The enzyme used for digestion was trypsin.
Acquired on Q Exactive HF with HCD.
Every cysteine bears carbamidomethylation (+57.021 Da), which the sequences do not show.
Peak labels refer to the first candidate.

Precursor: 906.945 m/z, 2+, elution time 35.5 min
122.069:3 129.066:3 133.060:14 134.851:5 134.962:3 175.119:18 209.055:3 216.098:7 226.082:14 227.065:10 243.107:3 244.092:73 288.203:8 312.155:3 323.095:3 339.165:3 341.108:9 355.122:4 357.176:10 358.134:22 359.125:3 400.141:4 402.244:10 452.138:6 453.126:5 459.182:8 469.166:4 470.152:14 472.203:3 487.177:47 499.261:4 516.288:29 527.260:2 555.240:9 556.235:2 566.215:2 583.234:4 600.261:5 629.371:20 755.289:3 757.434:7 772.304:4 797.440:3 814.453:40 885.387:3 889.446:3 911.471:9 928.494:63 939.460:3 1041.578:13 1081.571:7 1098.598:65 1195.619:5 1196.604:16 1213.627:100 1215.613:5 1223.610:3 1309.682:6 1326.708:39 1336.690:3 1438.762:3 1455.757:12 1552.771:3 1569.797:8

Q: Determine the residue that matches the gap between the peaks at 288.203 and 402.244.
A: The two peaks differ by 114.041; this matches asparagine (N), residue mass 114.043.

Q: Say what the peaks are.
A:
175.119	y1 +R
288.203	y2 +L
402.244	y3 +N
516.288	y4 +N
629.371	y5 +I
757.434	y6 +Q
814.453	y7 +G
928.494	y8 +N
1041.578	y9 +L
1098.598	y10 +G
1213.627	y11 +D
1326.708	y12 +I
1455.757	y13 +E
1569.797	y14 +N
244.092	b2 +DQ
358.134	b3 +N
487.177	b4 +E
600.261	b5 +I
772.304	b7 +DG
885.387	b8 +L
499.261	y4-NH3
911.471	y8-NH3
1081.571	y10-NH3
1195.619	y11-H2O
1196.604	y11-NH3
1309.682	y12-NH3
1552.771	y14-NH3
226.082	b2-H2O
227.065	b2-NH3
341.108	b3-NH3
469.166	b4-H2O
470.152	b4-NH3
583.234	b5-NH3
755.289	b7-NH3
216.098	a2
459.182	a4
243.107	internal-QN
339.165	internal-NEI-H2O
357.176	internal-NEI
472.203	internal-NEID

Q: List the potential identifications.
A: DQNEIDGLNGQINNLR
Reliability: 99%

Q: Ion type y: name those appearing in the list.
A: y1, y2, y3, y4, y5, y6, y7, y8, y9, y10, y11, y12, y13 and y14.

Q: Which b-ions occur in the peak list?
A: b2, b3, b4, b5, b7 and b8.

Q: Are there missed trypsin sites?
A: There are none.

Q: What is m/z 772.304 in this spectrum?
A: m/z 772.304: b7, the first 7 residues (DQNEIDG), charge 1+.